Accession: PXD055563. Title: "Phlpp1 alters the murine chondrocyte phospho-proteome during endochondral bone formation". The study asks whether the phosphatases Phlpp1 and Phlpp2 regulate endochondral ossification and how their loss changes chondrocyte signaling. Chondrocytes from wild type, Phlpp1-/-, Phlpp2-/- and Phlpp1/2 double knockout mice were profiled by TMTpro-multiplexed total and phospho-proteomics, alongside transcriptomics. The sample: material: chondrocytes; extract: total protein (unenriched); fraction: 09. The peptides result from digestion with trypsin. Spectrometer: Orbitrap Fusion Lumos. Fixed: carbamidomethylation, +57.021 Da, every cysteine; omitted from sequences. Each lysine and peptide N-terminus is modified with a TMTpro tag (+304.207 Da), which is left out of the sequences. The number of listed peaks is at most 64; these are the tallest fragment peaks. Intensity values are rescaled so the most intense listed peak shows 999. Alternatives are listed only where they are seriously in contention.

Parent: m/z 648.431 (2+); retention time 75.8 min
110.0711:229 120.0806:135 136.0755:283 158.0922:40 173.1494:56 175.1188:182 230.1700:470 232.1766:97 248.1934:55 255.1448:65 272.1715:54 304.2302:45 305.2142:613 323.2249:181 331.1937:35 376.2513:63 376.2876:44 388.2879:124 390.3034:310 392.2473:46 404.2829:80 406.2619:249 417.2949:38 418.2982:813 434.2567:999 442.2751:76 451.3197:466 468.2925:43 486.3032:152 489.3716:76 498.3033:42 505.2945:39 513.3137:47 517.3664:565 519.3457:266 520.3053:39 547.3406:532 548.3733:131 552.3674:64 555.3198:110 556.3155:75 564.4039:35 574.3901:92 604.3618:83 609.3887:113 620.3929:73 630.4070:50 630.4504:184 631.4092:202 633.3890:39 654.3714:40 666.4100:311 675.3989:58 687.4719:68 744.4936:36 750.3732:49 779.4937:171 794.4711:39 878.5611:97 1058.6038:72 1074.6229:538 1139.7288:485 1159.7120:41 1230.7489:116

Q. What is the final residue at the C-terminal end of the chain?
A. Lysine, symbol K.

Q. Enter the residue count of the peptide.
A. 7 residues long.

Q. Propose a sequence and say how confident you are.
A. LVIGGTK
Est. probability: 90%
Other contenders: IVLGGTK (5%)
I/L variants: identical fragment masses.

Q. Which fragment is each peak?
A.
305.2142: tag ion
390.3034: a1
418.2982: b1
451.3197: y1
489.3716: a2
517.3664: b2
552.3674: y2
609.3887: y3
630.4504: b3
666.4100: y4
687.4719: b4
744.4936: b5
779.4937: y5
878.5611: y6

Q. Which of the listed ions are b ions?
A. b1, b2, b3, b4 and b5.